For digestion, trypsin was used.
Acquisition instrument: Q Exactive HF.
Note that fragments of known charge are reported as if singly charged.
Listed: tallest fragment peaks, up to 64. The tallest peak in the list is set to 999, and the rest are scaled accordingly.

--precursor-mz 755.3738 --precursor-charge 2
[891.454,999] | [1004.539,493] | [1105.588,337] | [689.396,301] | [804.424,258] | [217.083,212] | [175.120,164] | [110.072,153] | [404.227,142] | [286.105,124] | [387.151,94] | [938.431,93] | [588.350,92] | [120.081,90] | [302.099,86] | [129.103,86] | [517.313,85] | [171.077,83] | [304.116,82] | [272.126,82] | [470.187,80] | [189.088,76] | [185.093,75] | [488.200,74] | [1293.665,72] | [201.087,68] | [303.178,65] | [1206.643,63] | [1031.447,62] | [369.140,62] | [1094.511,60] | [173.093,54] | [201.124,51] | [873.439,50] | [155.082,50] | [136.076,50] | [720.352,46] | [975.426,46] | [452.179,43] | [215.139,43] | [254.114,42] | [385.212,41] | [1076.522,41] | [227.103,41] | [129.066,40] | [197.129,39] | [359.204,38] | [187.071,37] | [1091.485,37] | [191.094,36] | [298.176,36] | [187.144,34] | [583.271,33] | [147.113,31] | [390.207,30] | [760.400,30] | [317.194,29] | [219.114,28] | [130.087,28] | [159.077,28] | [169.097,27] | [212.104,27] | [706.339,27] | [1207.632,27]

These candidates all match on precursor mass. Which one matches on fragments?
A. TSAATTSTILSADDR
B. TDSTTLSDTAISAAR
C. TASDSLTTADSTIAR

Answer B: TDSTTLSDTAISAAR. b and y ions with a match: 3 for A, 14 for B and 2 for C.

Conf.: very high
Fragment ions:
155.082: int TA-H2O
159.077: int SA
173.093: int TA
175.120: y1
187.144: int TL-CO
189.088: a2
197.129: int TL-H2O
201.124: int LS
215.139: int TL
217.083: b2
286.105: b3-H2O
304.116: b3
317.194: y3
387.151: b4-H2O
404.227: y4
488.200: b5-H2O
517.313: y5
588.350: y6
689.396: y7
804.424: y8
873.439: y9-H2O
891.454: y9
975.426: b10-H2O
1004.539: y10
1105.588: y11
1206.643: y12
1293.665: y13